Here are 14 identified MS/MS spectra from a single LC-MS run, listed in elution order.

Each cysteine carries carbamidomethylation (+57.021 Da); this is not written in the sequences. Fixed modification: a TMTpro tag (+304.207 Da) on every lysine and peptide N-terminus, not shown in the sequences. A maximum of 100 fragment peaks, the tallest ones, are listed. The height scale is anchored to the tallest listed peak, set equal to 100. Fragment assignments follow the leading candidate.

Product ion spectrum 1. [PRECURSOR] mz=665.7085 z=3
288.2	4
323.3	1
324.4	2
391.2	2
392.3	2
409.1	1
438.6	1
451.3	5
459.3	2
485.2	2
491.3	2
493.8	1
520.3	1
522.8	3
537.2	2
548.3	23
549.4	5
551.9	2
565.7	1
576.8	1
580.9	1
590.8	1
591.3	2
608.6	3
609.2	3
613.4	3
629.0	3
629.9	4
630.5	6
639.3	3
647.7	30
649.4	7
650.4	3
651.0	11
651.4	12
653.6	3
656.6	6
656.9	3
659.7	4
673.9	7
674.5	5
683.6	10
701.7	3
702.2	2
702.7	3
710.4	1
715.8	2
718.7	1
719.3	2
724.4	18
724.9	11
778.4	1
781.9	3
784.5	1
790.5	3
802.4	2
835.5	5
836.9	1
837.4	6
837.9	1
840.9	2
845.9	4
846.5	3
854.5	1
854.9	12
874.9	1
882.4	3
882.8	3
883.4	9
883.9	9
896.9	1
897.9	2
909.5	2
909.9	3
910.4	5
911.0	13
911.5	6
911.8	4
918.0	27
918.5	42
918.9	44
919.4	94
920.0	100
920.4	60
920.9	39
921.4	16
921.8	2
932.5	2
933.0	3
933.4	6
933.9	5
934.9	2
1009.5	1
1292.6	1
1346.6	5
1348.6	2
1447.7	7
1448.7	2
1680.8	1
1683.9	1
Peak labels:
y1 451.3
y2 548.3
y3 649.4
y5 835.5
y7 1009.5
b1 392.3
b2 491.3
b3(2+) 324.4
b8(2+) 537.2
b11 1346.6
b11(2+) 673.9
b12 1447.7
b12(2+) 724.4
b3-17 630.5
y2 iso1 549.4
y3 iso1 650.4
b12 iso1 1448.7
Hits:
  SVRPGGQSSGETPK	90%
Modified residues: only the fixed ones; Protein match: Uncharacterized protein (KY5_7844c, A0A291QMT0)

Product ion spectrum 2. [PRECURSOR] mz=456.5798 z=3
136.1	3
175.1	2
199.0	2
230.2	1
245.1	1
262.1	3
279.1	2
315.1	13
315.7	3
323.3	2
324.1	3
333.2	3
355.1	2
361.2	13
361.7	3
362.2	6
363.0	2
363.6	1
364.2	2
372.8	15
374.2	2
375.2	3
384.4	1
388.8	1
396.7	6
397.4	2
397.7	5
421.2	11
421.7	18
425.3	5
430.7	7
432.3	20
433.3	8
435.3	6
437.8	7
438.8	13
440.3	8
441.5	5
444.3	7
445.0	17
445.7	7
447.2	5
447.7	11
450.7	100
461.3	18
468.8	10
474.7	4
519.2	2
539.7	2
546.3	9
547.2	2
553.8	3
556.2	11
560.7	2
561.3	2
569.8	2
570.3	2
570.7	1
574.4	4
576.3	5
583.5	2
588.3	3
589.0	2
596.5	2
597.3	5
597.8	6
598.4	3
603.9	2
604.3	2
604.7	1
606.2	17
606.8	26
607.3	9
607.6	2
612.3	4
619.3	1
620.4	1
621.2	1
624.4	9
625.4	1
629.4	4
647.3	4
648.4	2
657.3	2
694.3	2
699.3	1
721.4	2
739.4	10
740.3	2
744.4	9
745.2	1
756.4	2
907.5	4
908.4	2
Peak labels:
y3 333.2
y6 576.3
y7 647.3
y7(2+) 324.1
y9(2+) 447.7
b3 574.4
b4(2+) 361.2
b5(2+) 396.7
b6(2+) 425.3
b7-18(2+) 445.0
a3 546.3
y3-18 or y7-18(2+) 315.1
prec-18(3+) 450.7
y7 iso1 648.4
Hits:
  AVVM(+15.99)AGGEGTR	98%
Modified residues: oxidation on M4

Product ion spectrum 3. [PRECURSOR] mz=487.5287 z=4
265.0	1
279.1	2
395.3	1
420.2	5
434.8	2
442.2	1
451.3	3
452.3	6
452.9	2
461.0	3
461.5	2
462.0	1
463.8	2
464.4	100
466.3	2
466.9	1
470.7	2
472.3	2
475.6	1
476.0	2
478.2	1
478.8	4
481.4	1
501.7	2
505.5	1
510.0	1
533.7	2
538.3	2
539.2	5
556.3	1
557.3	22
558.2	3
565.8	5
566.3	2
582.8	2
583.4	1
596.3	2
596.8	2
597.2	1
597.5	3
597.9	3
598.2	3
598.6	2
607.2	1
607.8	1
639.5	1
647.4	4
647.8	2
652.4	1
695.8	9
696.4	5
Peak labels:
y1 451.3
y7(2+) 565.8
y8(2+) 647.4
y9(2+) 695.8
y9(3+) 464.4
b1 420.2
b2 557.3
b2-18 539.2
b2 iso1 558.2
Hits:
  DHPYERPPLSK	99%
Modified residues: only the fixed ones

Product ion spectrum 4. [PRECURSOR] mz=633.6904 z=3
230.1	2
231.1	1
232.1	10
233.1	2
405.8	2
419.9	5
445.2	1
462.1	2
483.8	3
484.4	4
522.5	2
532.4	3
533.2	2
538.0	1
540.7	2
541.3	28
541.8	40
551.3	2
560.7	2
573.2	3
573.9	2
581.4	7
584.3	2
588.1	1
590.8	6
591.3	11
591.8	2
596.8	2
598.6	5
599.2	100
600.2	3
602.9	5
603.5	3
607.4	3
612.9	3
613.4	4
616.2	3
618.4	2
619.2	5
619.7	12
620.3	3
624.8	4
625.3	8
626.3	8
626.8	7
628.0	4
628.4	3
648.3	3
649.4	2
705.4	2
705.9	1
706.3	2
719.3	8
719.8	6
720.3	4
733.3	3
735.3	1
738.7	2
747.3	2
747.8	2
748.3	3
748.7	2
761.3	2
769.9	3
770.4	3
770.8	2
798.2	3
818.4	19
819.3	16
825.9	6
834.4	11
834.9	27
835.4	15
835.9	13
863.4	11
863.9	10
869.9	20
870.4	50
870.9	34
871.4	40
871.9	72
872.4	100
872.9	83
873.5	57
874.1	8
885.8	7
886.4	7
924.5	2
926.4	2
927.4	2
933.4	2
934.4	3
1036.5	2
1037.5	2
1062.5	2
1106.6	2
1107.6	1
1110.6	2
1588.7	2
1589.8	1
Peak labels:
y2 232.1
y4 462.1
y5 648.3
y7 818.4
b2(2+) 419.9
b3(2+) 483.8
b4(2+) 541.3
b5(2+) 591.3
b8(2+) 769.9
b9(2+) 834.9
b10(2+) 863.4
Hits:
  TKQDVAWTEGR	90%
Modified residues: only the fixed ones; Protein match: Acetyl-coenzyme A synthetase (acsA, A0A291QD06)

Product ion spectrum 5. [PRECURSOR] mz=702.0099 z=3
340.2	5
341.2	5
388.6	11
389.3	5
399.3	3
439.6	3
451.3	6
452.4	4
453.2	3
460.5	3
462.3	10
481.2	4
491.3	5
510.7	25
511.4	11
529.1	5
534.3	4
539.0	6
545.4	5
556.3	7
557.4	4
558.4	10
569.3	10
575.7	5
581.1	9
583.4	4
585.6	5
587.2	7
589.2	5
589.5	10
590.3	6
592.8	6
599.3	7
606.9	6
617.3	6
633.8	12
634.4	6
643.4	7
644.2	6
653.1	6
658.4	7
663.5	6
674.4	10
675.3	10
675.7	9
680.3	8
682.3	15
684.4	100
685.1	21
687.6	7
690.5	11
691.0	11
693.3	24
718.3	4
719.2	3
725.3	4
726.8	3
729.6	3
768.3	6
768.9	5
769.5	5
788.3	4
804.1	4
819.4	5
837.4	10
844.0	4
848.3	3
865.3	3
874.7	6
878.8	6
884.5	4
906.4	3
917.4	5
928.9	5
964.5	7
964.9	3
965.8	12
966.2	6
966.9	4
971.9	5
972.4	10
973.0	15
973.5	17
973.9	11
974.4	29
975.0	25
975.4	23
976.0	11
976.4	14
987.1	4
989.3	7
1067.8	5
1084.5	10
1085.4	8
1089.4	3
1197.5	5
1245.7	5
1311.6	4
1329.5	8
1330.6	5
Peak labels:
y4 569.3
y6 884.5
y8 1084.5
b4(2+) 388.6
b6(2+) 510.7
b11(2+) 837.4
b13(2+) 965.8
y5-18 680.3
b7-18(2+) or b11(3+) 558.4
y8 iso1 1085.4
Hits:
  AREDEDLSWEHWAR	90%
Modified residues: only the fixed ones; Protein match: Polyphosphate glucokinase (KY5_5180, A0A291QF66)

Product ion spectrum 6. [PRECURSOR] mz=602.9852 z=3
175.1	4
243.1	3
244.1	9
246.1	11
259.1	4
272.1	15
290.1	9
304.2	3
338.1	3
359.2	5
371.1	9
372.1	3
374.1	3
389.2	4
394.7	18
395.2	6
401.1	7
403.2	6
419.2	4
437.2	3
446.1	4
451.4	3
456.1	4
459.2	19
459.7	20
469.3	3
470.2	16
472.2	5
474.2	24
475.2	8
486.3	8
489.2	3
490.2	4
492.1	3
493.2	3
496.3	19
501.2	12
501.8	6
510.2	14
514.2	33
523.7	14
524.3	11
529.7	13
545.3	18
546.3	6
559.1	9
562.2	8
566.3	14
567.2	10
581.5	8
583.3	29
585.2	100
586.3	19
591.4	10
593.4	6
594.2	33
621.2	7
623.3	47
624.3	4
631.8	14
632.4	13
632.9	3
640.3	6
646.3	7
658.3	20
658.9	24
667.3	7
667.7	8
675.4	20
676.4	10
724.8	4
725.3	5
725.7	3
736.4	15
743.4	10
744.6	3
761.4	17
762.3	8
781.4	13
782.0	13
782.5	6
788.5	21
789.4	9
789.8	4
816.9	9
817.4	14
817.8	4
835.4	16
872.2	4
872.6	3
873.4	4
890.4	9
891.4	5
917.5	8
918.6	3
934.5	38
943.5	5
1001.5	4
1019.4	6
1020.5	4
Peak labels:
y1 175.1
y2 246.1
y3 359.2
y4 474.2
y5 545.3
y6 646.3
y7 761.4
y8 890.4
y9 1019.4
y9(2+) 510.2
y11(2+) 623.3
b3 562.2
b4 675.4
b5 788.5
b6 917.5
b7(2+) 523.7
b9(2+) 631.8
b10(2+) 667.3
b12(2+) 781.4
b13(2+) 816.9
y7-18 743.4
y9-18 1001.5
y4 iso1 475.2
y5 iso1 546.3
b4 iso1 676.4
y7 iso1 762.3
b5 iso1 789.4
y8 iso1 891.4
b6 iso1 918.6
y9 iso1 1020.5
Hits:
  AADLLEEDTADIAR	99%
Modified residues: only the fixed ones; Protein match: Succinate-semialdehyde dehydrogenase [NAD], Succinate-semialdehyde dehydrogenase [NAD(P)+] (KY5_7320c, A0A291QL97)

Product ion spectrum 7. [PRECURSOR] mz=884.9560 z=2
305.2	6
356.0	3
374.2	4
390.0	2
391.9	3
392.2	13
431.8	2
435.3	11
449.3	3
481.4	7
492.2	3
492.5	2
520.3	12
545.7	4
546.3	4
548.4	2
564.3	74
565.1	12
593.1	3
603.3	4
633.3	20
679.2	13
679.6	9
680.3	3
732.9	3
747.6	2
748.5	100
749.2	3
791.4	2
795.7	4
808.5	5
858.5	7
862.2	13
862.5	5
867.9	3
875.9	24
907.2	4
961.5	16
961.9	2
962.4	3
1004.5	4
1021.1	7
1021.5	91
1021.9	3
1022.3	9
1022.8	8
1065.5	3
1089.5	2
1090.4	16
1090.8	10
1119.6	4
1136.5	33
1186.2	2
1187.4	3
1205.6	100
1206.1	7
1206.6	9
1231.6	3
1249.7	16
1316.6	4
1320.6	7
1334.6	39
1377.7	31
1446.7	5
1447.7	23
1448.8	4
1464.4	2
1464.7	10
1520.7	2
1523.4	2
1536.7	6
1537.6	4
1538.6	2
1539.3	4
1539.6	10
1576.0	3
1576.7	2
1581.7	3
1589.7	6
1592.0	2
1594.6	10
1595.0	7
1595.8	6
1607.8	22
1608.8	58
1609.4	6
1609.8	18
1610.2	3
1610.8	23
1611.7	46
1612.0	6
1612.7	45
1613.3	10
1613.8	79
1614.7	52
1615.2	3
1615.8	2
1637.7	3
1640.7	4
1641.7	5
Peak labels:
y3 435.3
y4 564.3
y5 679.2
y8 1021.5
y9 1136.5
y10 1249.7
y11 1320.6
y12 1377.7
b1 392.2
b2 449.3
b3 520.3
b4 633.3
b5 748.5
b6 862.5
b7 961.5
b8 1090.4
b9 1205.6
b10 1334.6
b11 1447.7
y2-17 305.2
y4-18 546.3
y6-17 791.4
y8-17 1004.5
y9-17 1119.6
y10-18 1231.6
b10-18 1316.6
b12-18 1576.7
prec-18(2+) 875.9
y4 iso1 565.1
b11 iso1 1448.8
Hits:
  SGALDNVEDELFR	99%
Modified residues: only the fixed ones; Protein match: ATP synthase subunit delta (atpH, A0A291QG59)

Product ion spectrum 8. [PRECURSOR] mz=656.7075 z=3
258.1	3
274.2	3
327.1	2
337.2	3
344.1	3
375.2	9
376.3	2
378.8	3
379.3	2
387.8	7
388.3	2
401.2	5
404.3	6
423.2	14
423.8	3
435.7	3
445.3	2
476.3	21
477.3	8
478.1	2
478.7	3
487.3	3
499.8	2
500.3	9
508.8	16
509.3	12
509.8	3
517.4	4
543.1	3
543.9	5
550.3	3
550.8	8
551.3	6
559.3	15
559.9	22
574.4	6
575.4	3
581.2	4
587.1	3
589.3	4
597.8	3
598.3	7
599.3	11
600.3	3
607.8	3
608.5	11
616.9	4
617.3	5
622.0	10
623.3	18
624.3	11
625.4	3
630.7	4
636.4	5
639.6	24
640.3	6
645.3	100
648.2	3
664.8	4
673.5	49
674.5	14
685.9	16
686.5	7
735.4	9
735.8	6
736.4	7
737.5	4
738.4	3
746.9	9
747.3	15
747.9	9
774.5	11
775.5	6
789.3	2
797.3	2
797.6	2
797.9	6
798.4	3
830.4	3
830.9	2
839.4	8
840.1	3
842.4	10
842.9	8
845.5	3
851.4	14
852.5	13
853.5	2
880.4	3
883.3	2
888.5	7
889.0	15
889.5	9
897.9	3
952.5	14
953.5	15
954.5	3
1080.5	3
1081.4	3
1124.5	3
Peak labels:
y2 274.2
y3 375.2
y4 476.3
y5 623.3
y7 851.4
y8 952.5
y9 1080.5
y10(2+) 597.8
b1 404.3
b2 517.4
b3 574.4
b5 774.5
b7(2+) 508.8
b8(2+) 559.3
b11(2+) 747.3
b10(2+) or b4 673.5
y4 iso1 477.3
b3 iso1 575.4
b5 iso1 775.5
Hits:
  VLGVTNQTDLFTTVR	99%
Modified residues: only the fixed ones; Protein match: Alkaline phosphatase (KY5_4199c, A0A291QCJ4)

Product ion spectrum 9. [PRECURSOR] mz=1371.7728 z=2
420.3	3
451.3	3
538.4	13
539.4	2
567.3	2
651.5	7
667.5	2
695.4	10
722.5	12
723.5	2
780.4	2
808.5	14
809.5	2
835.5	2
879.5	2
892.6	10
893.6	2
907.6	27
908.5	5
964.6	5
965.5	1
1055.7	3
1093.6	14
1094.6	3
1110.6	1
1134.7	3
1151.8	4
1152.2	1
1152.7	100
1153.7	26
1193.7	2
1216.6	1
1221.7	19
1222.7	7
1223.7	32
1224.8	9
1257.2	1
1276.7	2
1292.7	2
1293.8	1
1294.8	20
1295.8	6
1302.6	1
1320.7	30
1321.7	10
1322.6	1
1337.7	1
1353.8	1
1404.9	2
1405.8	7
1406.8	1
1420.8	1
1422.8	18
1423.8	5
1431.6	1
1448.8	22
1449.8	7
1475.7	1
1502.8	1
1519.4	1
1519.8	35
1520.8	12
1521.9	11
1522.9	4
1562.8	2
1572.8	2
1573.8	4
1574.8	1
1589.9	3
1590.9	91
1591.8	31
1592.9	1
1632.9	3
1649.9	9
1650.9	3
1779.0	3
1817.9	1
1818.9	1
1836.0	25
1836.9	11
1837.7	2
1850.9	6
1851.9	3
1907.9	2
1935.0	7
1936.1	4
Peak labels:
y1 451.3
y2 538.4
y3 651.5
y4 722.5
y5 835.5
y6 892.6
y7 1055.7
y8 1152.7
y9 1223.7
y10 1294.8
y11 1422.8
y12 1521.9
y13 1649.9
y14 1779.0
y15 1836.0
y16 1935.0
b1 420.3
b3 695.4
b4 808.5
b5 907.6
b6 964.6
b7 1093.6
b8 1221.7
b9 1320.7
b10 1448.8
b11 1519.8
b12 1590.9
b14 1850.9
y8-18 1134.7
y11-18 1404.9
y11-17 1405.8
y13-17 1632.9
b12-18 1572.8
b12-17 1573.8
a4 780.4
y4 iso1 723.5
b4 iso1 809.5
y6 iso1 893.6
b5 iso1 908.5
b6 iso1 965.5
b7 iso1 1094.6
y8 iso1 1153.7
b8 iso1 1222.7
y9 iso1 1224.8
y10 iso1 1295.8
b9 iso1 1321.7
y11-17 iso1 1406.8
y11 iso1 1423.8
b10 iso1 1449.8
b11 iso1 1520.8
y12 iso1 1522.9
b12-17 iso1 1574.8
b12 iso1 1591.8
y13 iso1 1650.9
y15 iso1 1836.9
b14 iso1 1851.9
y16 iso1 1936.1
Hits:
  DFQLVGEQVQAAPYGIAISK	99%
Modified residues: only the fixed ones; Protein match: Putative arginine/ornithine binding protein (KY5_5402c, A0A291QF40)

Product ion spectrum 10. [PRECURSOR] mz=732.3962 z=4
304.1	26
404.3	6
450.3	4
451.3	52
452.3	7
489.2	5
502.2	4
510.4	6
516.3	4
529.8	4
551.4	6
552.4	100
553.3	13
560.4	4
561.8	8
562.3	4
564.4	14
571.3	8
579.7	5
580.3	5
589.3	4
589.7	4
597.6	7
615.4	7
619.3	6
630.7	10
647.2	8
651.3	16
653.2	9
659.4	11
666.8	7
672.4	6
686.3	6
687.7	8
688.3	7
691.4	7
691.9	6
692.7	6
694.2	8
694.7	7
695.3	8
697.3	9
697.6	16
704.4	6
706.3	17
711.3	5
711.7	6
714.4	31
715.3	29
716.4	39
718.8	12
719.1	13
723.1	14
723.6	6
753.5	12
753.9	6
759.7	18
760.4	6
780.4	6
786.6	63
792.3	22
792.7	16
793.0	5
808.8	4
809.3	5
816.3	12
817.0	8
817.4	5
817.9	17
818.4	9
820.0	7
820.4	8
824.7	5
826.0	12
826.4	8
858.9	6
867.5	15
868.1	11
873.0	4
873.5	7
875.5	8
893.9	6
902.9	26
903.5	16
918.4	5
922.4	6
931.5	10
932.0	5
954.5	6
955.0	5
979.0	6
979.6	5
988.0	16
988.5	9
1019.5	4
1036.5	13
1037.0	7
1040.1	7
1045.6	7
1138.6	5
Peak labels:
y1 451.3
y2 552.4
y3 651.3
b1 404.3
b7 1019.5
b13(2+) 817.9
b14(2+) 867.5
b15(2+) 902.9
b16(2+) 931.5
b17(2+) 988.0
b11-18(2+) 695.3
b18-18(2+) 1036.5
y1 iso1 452.3
y2 iso1 553.3
Hits:
  VLDDQGSGTTEQVVAGIDWVTK	99%
Modified residues: only the fixed ones; Protein match: Alkaline serine exoprotease A (KY5_6331, A0A291QHZ8)

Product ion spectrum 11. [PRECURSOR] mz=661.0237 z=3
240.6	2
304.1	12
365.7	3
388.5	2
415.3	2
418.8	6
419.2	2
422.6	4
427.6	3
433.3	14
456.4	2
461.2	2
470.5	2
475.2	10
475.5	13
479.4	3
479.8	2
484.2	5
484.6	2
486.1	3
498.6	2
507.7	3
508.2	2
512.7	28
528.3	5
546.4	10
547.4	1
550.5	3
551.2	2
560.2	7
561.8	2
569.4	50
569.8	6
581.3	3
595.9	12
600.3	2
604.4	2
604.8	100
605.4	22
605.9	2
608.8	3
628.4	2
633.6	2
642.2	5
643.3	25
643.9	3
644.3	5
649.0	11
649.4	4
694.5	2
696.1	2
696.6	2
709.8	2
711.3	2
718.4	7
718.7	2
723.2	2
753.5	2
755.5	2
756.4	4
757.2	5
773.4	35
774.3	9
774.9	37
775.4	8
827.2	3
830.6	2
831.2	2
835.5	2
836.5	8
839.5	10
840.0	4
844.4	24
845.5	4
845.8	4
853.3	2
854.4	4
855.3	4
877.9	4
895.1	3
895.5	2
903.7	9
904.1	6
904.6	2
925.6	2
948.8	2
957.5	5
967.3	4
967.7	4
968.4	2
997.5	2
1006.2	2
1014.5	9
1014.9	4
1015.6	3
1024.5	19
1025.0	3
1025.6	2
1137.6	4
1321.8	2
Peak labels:
y2 304.1
y3 433.3
y4 546.4
y6 773.4
y7 844.4
y7(2+) 422.6
y8 957.5
y8(2+) 479.4
y9 1014.5
y9(2+) 507.7
b2 581.3
b5 854.4
b7 1024.5
b7(2+) 512.7
b8 1137.6
b8(2+) 569.4
b9(2+) 604.8
b10 1321.8
b11(2+) 718.4
b12(2+) 774.9
b13(2+) 839.5
b14(2+) 903.7
y4-18 528.3
y9-17 997.5
b5-18 836.5
b9-18(2+) 595.9
y12(2+) or y5-17 643.3
y4 iso1 547.4
y6 iso1 774.3
y7 iso1 845.5
Hits:
  FEDGTLGLALNLEER	99%
Modified residues: only the fixed ones; Protein match: ATP synthase subunit alpha (atpA, A0ABY3WLA3)

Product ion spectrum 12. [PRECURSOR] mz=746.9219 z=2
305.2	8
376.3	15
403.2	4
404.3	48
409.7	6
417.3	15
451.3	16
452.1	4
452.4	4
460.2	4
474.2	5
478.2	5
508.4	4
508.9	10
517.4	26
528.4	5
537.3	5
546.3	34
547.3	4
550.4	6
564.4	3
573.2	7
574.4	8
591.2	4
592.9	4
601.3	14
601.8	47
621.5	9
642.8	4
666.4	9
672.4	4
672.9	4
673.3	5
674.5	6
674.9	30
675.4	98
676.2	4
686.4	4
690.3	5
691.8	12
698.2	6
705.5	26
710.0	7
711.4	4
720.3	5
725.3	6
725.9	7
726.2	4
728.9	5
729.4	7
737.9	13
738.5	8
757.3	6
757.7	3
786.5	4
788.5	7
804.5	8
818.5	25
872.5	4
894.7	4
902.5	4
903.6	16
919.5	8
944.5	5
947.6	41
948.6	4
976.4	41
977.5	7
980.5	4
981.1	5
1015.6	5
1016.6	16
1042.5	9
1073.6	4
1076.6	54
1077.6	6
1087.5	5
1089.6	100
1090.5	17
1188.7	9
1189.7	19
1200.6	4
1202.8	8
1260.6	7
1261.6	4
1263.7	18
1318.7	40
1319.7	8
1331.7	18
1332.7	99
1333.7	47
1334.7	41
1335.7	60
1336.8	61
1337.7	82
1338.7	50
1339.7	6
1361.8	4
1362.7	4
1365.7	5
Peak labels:
y3 417.3
y4 546.3
y5 675.4
y6 788.5
y7 919.5
y7(2+) 460.2
y8 976.4
y9 1089.6
b1 404.3
b2 517.4
b3 574.4
b4 705.5
b5 818.5
b6 947.6
b7 1076.6
b8 1189.7
b9 1318.7
y7-17 902.5
y7-18(2+) 451.3
a1 376.3
prec-18(2+) 737.9
y4 iso1 547.3
y5 iso1 676.2
b6 iso1 948.6
y8 iso1 977.5
b7 iso1 1077.6
y9 iso1 1090.5
b9 iso1 1319.7
Hits:
  VLGMIEEIER	99%
Modified residues: only the fixed ones

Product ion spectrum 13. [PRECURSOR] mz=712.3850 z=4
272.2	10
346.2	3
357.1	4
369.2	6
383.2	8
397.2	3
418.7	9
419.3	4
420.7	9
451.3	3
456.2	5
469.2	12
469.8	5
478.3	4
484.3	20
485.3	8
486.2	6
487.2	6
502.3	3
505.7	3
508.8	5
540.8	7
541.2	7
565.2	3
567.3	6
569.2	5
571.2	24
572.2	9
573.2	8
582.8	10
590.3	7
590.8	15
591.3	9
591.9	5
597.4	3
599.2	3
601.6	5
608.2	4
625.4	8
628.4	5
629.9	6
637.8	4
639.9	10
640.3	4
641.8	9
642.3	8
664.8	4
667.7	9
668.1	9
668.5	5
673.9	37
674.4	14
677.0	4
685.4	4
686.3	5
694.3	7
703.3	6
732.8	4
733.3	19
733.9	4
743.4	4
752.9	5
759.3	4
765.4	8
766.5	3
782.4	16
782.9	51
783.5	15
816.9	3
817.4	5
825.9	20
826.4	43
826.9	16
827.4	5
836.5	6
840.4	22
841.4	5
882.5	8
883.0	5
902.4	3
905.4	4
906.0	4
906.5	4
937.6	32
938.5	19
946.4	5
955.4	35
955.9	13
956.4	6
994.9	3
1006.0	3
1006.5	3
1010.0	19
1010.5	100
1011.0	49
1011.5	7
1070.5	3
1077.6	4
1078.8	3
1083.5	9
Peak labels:
y2 272.2
y6 686.3
y7 743.4
y8 840.4
y8(2+) 420.7
y9 955.4
y11 1083.5
y16(2+) 782.9
y19(2+) 955.9
y20(2+) 1006.0
b4 765.4
b5 836.5
b5(2+) 418.7
b6 937.6
b8(2+) 591.3
b9(2+) 641.8
b13(2+) 826.4
b14(2+) 882.5
y3-18 369.2
y4-18 484.3
y4-18 iso1 485.3
b4 iso1 766.5
y8 iso1 841.4
b6 iso1 938.5
Hits:
  FSLIATPFTSAPLIGADPGLADDPR	99%
Modified residues: only the fixed ones; Protein match: TolB protein (KY5_0227c, A0A291Q171)

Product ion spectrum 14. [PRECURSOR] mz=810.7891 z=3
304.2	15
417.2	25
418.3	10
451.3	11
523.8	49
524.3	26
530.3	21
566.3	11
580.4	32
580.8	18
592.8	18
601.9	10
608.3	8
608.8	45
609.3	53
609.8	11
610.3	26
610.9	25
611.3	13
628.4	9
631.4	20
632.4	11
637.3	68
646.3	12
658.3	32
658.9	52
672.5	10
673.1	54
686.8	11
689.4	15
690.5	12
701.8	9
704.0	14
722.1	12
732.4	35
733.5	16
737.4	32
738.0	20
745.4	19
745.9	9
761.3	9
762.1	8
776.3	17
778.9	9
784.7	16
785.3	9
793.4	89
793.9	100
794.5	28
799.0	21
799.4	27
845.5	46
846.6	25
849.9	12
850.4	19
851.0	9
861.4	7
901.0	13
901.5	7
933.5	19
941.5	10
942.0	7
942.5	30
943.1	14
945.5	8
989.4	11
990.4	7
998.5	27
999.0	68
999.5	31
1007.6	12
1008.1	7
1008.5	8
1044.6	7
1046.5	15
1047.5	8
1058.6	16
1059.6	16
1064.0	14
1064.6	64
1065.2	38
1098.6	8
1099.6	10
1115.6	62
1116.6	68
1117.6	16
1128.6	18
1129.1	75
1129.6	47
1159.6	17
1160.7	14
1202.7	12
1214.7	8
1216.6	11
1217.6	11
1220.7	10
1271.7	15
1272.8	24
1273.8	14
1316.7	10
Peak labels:
y2 304.2
y3 417.2
y4 530.3
y5 631.4
y6 732.4
y7 845.5
y9 1058.6
y10 1115.6
y11 1214.7
y12 1271.7
b4 689.4
b6 861.4
b7 989.4
b8 1046.5
b9 1159.6
b10 1216.6
b10(2+) 609.3
b11(2+) 658.3
b12(2+) 686.8
b14(2+) 793.4
b18(2+) 1007.6
b19(2+) 1064.6
b20(2+) 1129.1
b17-18(2+) 942.0
y3 iso1 418.3
y5 iso1 632.4
y6 iso1 733.5
y7 iso1 846.6
b7 iso1 990.4
b8 iso1 1047.5
b9 iso1 1160.7
Hits:
  AELAGDQGLGVGNVLTTLLER	90%
Modified residues: only the fixed ones; Protein match: Long-chain-fatty-acid--CoA ligase (KY5_6717, A0A291QJX0)

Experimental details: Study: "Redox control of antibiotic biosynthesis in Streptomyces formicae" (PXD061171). This one is from Streptomyces formicae. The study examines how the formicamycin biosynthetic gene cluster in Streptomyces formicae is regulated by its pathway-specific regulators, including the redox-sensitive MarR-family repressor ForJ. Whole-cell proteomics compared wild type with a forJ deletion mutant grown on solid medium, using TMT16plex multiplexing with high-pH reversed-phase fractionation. Sample details: material: whole-cell biomass; medium: SFM agar; time: 5 days growth. Enzymatic digestion was performed using trypsin. The fragmentation method was CID, and the measurements were made on Orbitrap Eclipse. Fragment m/z values are accurate only to about 0.5.